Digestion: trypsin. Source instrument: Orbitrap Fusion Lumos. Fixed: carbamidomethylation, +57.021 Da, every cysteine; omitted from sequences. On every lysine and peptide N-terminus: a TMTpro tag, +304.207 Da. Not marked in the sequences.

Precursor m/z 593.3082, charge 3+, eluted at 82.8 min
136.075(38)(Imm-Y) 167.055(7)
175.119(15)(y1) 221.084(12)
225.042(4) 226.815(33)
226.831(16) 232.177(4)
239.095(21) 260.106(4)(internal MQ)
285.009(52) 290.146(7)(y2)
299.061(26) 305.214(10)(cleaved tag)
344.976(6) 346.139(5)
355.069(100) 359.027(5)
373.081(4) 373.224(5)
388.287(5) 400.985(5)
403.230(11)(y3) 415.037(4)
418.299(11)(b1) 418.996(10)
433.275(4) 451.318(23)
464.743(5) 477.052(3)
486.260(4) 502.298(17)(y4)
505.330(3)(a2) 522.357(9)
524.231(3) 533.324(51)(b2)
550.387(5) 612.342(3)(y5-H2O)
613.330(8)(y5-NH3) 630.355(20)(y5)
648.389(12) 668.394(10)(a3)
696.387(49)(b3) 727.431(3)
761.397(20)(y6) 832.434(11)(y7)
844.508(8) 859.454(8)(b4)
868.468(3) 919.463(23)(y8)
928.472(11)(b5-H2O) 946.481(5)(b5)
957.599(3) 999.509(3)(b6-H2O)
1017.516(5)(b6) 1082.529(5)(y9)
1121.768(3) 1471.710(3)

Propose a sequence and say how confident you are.
* LDYYSAMQVLDR (prob. 0.99)